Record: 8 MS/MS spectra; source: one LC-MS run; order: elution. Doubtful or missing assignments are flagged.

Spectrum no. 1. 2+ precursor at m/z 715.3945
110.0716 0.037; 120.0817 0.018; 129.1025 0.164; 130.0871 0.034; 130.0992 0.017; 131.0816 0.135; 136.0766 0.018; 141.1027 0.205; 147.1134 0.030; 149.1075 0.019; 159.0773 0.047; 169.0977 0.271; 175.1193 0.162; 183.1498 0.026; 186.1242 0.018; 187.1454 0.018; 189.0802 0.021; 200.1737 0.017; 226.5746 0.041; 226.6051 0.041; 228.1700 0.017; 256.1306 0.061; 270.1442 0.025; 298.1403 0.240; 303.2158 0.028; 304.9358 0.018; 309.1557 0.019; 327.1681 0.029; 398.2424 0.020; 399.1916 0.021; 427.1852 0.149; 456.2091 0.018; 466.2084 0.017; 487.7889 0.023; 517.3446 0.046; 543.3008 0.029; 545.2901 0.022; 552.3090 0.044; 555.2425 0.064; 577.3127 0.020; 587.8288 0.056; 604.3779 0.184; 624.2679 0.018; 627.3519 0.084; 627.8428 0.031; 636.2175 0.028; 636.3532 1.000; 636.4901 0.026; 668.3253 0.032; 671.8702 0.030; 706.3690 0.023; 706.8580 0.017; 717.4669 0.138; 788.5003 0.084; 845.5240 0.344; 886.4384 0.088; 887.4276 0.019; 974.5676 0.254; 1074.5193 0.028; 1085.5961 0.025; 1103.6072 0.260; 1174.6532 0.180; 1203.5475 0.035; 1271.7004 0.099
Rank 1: SAPAEEGAISTLKR (confidence 99%)
Modified residues: none; Elemental formula: C60H104N18O22; Share of listed intensity explained: 82%
Peaks accounted for: y12^2 636.3532 | y8 845.5240 | internal AP 169.0977 | y10 1103.6072 | y9 974.5676 | internal PAE 298.1403 | internal AP-28 141.1027 | y5 604.3779 | y11 1174.6532 | y1 175.1193 | internal PAEE 427.1852 | y6 717.4669 | a2 131.0816 | y12 1271.7004 | y12-18^2 627.3519 | y7 788.5003 | internal PAEEGA 555.2425 | b3 256.1306 | y11^2 587.8288 | b2 159.0773 | y4 517.3446 | y10^2 552.3090 | y12-17^2 627.8428 | y13^2 671.8702 | y10-18^2 543.3008 | b4 327.1681 | y2 303.2158 | y10-18 1085.5961 | y9^2 487.7889 | b4-18 309.1557 | b5 456.2091 | b7-18 624.2679

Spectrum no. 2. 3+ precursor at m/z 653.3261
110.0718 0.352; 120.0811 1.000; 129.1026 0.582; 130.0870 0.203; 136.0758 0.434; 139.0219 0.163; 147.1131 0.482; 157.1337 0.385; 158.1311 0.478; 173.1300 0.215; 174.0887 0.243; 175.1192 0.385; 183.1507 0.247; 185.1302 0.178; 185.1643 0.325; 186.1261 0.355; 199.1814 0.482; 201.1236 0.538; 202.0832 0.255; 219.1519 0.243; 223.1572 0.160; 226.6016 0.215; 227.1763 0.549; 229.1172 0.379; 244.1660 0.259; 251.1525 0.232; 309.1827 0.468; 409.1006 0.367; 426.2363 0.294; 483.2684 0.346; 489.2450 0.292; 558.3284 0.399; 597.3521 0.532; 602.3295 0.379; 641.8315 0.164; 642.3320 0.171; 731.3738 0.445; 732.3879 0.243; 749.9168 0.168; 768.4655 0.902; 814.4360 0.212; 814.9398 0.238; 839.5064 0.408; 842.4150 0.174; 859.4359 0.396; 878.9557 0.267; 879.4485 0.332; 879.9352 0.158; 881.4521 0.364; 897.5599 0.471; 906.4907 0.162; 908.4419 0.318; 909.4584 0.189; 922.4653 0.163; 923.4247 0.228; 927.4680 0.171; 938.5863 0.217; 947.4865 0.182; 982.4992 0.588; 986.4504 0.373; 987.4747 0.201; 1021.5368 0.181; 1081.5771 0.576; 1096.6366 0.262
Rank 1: NSEELREGAIQQ(+0.98)LENAR (confidence 98%)
Modified residues: deamidation on Q12; Elemental formula: C79H132N26O32; Share of listed intensity explained: 19%
Peaks accounted for: y6 731.3738 | y7 859.4359 | y1 175.1192 | y5 602.3295 | b9 986.4504 | y4 489.2450 | y15^2 878.9557 | b2 202.0832 | a2 174.0887 | y14^2 isotope 814.9398 | y14^2 814.4360 | y7-17 842.4150 | y13^2 749.9168 | y16^2 922.4653

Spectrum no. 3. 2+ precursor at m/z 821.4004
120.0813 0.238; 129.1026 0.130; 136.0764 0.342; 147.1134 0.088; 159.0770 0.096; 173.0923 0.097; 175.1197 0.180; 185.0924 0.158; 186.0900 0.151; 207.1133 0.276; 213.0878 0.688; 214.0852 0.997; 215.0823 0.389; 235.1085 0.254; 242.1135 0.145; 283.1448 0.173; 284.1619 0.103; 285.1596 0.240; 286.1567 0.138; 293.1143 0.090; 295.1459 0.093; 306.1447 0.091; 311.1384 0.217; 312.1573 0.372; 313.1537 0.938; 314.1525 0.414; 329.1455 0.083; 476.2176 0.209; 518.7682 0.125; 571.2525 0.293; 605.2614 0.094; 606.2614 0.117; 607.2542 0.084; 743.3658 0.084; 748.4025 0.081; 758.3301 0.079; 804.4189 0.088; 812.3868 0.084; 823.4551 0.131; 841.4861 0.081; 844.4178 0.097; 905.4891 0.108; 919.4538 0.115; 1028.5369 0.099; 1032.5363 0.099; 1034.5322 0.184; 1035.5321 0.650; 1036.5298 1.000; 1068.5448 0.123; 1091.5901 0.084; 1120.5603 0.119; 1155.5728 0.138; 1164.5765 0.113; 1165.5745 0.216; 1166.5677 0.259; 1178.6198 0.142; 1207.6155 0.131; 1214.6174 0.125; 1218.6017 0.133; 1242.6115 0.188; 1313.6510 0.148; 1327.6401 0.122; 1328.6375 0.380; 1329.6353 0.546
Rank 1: SFAESN(+0.98)GTVLSTNWK (confidence 55%)
Peaks accounted for: a2 207.1133 | b2 235.1085 | imm(F) 120.0813 | y11 1207.6155 | y1-18 129.1026 | y10 1120.5603 | b3 306.1447 | y1 147.1134 | precursor-18^2 812.3868 | y6 748.4025

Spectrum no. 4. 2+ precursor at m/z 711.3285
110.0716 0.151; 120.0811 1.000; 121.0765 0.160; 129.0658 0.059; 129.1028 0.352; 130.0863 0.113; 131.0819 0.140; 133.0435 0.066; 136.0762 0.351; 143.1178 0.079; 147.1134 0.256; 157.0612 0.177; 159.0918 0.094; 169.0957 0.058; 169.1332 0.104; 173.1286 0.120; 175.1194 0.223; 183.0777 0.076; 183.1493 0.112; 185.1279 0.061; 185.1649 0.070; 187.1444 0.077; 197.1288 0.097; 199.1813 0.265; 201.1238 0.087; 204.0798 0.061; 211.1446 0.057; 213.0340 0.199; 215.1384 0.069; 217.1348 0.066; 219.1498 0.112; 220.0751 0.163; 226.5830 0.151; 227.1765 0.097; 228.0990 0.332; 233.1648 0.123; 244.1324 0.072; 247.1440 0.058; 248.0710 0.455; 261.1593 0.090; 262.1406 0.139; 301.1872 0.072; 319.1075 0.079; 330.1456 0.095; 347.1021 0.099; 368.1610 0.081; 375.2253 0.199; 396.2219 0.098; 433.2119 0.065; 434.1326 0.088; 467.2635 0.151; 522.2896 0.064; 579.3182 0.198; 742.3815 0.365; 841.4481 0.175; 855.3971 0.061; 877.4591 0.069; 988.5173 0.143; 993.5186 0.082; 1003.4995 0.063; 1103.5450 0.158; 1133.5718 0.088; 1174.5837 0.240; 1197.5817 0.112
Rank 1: SC(+57.02)ADFVYGFLDK (confidence 99%)
Modified residues: carbamidomethylation on C2; Elemental formula: C65H92N14O20S; Share of listed intensity explained: 56%
Peaks accounted for: imm(F) 120.0811 | b2 248.0710 | y6 742.3815 | y1-18 129.1028 | imm(Y) 136.0762 | y1 147.1134 | y10 1174.5837 | y3 375.2253 | y5 579.3182 | y7 841.4481 | a2 220.0751 | y9 1103.5450 | y8 988.5173 | y2 262.1406 | internal FL-28 233.1648 | y1-17 130.0863 | internal FV-28 219.1498 | internal C(+57.02)AD 347.1021 | internal FL 261.1593 | b4 434.1326 | internal YGF 368.1610 | b3 319.1075 | y2-18 244.1324 | imm(C(cam)) 133.0435 | internal ADFV 433.2119 | y4 522.2896 | internal FV 247.1440

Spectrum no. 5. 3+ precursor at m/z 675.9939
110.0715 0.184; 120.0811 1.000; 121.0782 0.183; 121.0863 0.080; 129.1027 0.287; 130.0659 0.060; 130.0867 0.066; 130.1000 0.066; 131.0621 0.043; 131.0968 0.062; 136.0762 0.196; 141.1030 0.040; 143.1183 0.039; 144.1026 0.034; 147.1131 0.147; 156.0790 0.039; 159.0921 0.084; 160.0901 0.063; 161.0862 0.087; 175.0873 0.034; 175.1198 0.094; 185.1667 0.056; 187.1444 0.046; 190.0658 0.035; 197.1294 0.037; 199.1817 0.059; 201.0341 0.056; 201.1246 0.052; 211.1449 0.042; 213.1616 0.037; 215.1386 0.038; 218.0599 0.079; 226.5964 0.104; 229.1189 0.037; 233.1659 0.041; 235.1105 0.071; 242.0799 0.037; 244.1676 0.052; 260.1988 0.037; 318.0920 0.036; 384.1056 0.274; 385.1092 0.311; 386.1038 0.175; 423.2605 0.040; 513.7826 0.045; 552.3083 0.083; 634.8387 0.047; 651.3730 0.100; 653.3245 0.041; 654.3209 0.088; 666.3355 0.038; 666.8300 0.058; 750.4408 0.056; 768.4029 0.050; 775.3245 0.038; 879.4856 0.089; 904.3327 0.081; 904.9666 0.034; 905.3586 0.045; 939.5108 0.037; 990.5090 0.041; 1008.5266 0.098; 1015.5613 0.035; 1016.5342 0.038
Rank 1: GC(+57.02)DDAKQELEEVVEYLK with an M+1 precursor (confidence 99%)
Modified residues: carbamidomethylation on C2; Elemental formula: C86H137N21O33S; Share of listed intensity explained: 23%
Peaks accounted for: y1-18 129.1027 | imm(Y) 136.0762 | y1 147.1131 | y5 651.3730 | y8 1008.5266 | y7 879.4856 | y4 552.3083 | b2 218.0599 | y1-17 130.0867 | y6 750.4408 | y8-18 990.5090 | y3 423.2605 | y2 260.1988 | a2 190.0658

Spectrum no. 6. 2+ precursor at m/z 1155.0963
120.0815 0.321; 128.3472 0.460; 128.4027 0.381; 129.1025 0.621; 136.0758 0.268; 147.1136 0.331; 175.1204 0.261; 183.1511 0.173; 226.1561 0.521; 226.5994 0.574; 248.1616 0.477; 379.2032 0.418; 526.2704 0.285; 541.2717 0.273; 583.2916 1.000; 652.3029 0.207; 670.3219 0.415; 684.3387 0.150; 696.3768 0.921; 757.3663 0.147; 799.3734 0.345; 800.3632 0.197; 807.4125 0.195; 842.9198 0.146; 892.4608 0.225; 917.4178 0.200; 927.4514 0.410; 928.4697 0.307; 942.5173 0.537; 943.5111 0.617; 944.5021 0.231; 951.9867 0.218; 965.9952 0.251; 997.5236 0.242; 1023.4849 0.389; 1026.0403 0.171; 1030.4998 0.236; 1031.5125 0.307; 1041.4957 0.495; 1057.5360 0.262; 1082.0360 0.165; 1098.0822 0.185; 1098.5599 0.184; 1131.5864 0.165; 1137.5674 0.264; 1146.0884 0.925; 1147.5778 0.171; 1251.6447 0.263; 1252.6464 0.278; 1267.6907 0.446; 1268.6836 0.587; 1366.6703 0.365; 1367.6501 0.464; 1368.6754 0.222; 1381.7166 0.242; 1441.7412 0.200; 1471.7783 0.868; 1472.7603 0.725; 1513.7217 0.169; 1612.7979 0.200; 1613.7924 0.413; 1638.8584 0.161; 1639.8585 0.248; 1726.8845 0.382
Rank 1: GGSGGPKEEKNPIDFVLGFMTK with an M+1 precursor (confidence 99%)
Modified residues: none; Elemental formula: C103H162N26O32S; Share of listed intensity explained: 56%
Peaks accounted for: y5 583.2916 | precursor-17^2 1146.0884 | y6 696.3768 | y1-18 129.1025 | y11 isotope 1268.6836 | y8 942.5173 | internal PK 226.1561 | b11 1041.4957 | y2 248.1616 | y11 1267.6907 | y3 379.2032 | b8 670.3219 | b16 isotope 1613.7924 | b10 927.4514 | b11-18 1023.4849 | b14 1366.6703 | b9 799.3734 | y1 147.1136 | imm(F) 120.0815 | y4 526.2704 | b13 isotope 1252.6464 | b7 541.2717 | b13 1251.6447 | y9 1057.5360 | y14 isotope 1639.8585 | y12 1381.7166 | b8-18 652.3029 | b16 1612.7979 | b15 1513.7217 | y14 1638.8584 | b15^2 757.3663

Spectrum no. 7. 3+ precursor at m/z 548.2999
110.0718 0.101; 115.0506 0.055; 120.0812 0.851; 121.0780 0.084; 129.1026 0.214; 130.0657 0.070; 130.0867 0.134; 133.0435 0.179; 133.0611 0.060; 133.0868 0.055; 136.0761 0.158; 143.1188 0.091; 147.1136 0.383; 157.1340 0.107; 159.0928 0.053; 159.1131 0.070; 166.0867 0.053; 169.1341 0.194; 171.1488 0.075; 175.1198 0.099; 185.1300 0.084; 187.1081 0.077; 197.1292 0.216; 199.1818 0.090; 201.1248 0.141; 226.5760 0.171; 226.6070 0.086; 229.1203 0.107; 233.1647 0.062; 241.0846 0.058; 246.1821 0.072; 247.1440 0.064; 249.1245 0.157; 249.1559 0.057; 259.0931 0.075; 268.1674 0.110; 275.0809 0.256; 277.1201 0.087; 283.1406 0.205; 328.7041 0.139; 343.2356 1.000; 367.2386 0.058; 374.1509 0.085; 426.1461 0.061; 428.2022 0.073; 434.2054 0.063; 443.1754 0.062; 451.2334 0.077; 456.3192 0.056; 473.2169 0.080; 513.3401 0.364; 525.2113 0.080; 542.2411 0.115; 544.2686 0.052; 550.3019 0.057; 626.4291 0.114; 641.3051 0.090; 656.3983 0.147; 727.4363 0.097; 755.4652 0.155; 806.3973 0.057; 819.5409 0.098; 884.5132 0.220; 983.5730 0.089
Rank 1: GGC(+57.02)VVSVVEELGIPVK with an M+1 precursor (confidence 99%)
Modified residues: carbamidomethylation on C3; Elemental formula: C72H124N18O23S; Share of listed intensity explained: 43%
Peaks accounted for: y3 343.2356 | y1 147.1136 | y5 513.3401 | b3 275.0809 | y8 884.5132 | y1-18 129.1026 | imm(C(cam)) 133.0435 | y7 755.4652 | y1-17 130.0867 | b6-18 542.2411 | y6 626.4291 | internal GIP 268.1674 | b7-18 641.3051 | y9 983.5730 | b4 374.1509 | b5 473.2169 | y2 246.1821 | y4 456.3192 | b2 115.0506

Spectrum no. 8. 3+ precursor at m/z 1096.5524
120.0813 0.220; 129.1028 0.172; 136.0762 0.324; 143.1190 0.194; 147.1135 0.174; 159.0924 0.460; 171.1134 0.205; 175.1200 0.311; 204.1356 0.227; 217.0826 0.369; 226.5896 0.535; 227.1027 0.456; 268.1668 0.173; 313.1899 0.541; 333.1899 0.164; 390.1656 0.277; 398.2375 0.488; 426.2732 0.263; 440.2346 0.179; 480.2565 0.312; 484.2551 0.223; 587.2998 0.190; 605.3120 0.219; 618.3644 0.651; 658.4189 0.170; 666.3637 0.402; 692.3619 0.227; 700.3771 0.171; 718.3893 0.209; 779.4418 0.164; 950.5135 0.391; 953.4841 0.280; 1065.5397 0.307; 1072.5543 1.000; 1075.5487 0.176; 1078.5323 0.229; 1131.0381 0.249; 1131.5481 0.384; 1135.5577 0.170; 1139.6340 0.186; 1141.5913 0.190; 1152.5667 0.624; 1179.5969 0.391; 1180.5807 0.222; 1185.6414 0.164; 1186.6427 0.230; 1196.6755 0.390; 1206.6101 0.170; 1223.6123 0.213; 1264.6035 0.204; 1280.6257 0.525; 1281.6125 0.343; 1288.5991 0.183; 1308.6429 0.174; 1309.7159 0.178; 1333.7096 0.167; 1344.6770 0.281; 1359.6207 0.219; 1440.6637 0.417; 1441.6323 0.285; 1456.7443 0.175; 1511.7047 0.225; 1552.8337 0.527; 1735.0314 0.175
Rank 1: VSVNSIAWAPHELGLSLAC(+57.02)GASDGNISVFSAR with an M+2 precursor (confidence 55%) / VSVN(+0.98)SIAWAPHELGLSLAC(+57.02)GASDGNISVFSAR with an M+1 precursor (confidence 35%)
The extra dalton could be deamidation or an isotope peak.
Peaks accounted for (best match): y11 1152.5667 | y13 1280.6257 | imm(W) 159.0924 | y14 1440.6637 | y6 666.3637 | y23^2 1179.5969 | y9 950.5135 | y22^2 isotope 1131.5481 | y4 480.2565 | y1 175.1200 | y10 1065.5397 | y22^2 1131.0381 | y15 1511.7047 | imm(F) 120.0813 | y12 1223.6123 | b3-18 268.1668 | y11-17 1135.5577 | y24-17^2 1206.6101 | y3 333.1899 | y7 779.4418

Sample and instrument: Derived from Arabidopsis thaliana. Sample details: strain: Col-0; genotype: wild type; treatment: 15N metabolic labelling. The proteins underwent trypsin digestion. Measured on Orbitrap Exploris 240 (HCD).